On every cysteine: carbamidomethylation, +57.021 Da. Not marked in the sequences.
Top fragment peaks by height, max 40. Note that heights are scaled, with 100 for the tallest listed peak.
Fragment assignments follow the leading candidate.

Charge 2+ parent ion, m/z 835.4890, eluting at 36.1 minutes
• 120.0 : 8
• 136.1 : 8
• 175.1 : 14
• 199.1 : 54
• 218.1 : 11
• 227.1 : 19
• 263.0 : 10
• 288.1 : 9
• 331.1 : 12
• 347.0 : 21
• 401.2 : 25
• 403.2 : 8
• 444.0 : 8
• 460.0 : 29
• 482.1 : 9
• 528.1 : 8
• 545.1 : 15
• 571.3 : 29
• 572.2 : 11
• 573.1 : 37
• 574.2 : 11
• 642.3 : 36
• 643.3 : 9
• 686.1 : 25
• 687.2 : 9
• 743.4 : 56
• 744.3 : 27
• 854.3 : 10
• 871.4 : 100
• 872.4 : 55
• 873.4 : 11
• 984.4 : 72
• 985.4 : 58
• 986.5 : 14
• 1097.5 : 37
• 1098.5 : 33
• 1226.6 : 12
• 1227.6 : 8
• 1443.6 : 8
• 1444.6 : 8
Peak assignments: y1 +R = 175.1 | y2 +L = 288.1 | y3 +L = 401.2 | y5 +GI = 571.3 | y6 +A = 642.3 | y7 +T = 743.4 | y8 +Q = 871.4 | y9 +I = 984.4 | y10 +L = 1097.5 | y11 +E = 1226.6 | y13 +GC = 1443.6 | b2 +IL = 227.1 | b4 +GC = 444.0 | b5 +E = 573.1 | b6 +L = 686.1 | y8-17 = 854.3 | a2 = 199.1 | a5 = 545.1 | y5 isotope = 572.2 | b5 isotope = 574.2 | y6 isotope = 643.3 | b6 isotope = 687.2 | y7 isotope = 744.3 | y8 isotope = 872.4 | y9 isotope = 985.4 | y10 isotope = 1098.5 | y11 isotope = 1227.6 | y13 isotope = 1444.6
Proposed peptides:
1) ILGCELIQTAGILLR	very high
Modified residues: only the fixed ones | Error: +2.3 ppm | Share of listed intensity explained: 84% | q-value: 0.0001 | Observed mass: 1668.963 Da | Order taken from the database: G3-C4, G11-I12

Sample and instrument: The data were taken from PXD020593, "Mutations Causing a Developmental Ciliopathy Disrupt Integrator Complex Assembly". The study covers Drosophila melanogaster and Homo sapiens. The sample: strain: S2. The digestion used trypsin. Mass spectrometer used: Orbitrap Fusion. Low-resolution MS/MS; allow 0.5 m/z on fragment masses.